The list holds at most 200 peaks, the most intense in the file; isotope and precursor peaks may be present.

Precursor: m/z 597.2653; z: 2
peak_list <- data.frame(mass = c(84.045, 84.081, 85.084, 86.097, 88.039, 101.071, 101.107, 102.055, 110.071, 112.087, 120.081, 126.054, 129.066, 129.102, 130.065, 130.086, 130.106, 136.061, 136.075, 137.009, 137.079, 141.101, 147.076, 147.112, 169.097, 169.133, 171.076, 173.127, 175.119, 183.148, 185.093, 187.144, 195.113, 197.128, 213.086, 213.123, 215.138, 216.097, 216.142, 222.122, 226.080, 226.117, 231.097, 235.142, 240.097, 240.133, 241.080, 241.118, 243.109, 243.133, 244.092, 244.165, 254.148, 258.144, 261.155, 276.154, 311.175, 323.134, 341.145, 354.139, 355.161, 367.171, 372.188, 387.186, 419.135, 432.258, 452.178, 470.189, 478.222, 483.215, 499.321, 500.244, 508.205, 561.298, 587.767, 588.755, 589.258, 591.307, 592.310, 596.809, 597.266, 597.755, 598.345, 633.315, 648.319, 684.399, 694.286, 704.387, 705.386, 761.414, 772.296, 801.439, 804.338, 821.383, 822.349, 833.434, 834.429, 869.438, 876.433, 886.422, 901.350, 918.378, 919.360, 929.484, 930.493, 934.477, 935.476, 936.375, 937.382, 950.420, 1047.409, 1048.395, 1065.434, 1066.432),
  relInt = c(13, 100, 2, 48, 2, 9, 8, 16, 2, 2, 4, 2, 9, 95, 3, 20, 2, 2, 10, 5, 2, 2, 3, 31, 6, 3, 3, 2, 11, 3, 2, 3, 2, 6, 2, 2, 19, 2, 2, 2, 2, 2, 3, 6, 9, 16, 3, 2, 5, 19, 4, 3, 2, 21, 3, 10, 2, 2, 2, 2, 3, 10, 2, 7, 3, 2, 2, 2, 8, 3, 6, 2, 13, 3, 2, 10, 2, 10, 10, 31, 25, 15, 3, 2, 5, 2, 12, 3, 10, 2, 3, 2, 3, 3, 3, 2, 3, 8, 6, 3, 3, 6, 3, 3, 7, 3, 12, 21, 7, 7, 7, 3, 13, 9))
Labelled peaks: 147.112 [y1 +K], 276.154 [y2 +E], 508.205 [y4 +CE], 694.286 [y5 +W], 822.349 [y6 +Q], 936.375 [y7 +N], 1065.434 [y8 +E], 258.144 [b2 +KE], 372.188 [b3 +N], 500.244 [b4 +Q], 918.378 [b7 +WCE], 1047.409 [b8 +E], 129.102 [y1-H2O], 130.086 [y1-NH3], 387.186 [y3-H2O], 804.338 [y6-H2O], 919.360 [y7-NH3], 1048.395 [y8-NH3], 240.133 [b2-H2O], 241.118 [b2-NH3], 355.161 [b3-NH3], 483.215 [b4-NH3], 772.296 [b6-NH3], 901.350 [b7-NH3], 101.107 [a1], 588.755 [parent-NH3++], 597.266 [parent++], 419.135 [internal WCE], 84.045 [E-H2O immonium], 84.081 [K-NH3 immonium], 101.071 [Q immonium], 102.055 [E immonium], 85.084 [K-NH3 immonium M+1], 130.106 [y1-H2O M+1], 589.258 [parent-NH3++ M+1], 937.382 [y7 M+1], 1066.432 [y8 M+1]
Call: KENQWCEEK (confidence 0.99)
Modifications: none; Formula: C50H76N14O18S; Share of listed intensity explained: 54%; Bond coverage: 7 of 8; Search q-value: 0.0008; Precursor neutral mass: 1192.516 Da; Residues the ladder does not order: C6-E7

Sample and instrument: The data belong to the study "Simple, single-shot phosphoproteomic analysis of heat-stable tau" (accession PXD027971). Species in the dataset: Macaca mulatta and Rattus norvegicus. Recorded for this sample: material: dorsolateral prefrontal cortex; time: 25.3 years of age; age group: aged; extract: heat-stable fraction, total lysate (unenriched). Digestion of the proteins employed trypsin. Mass spectrometer used: Q Exactive.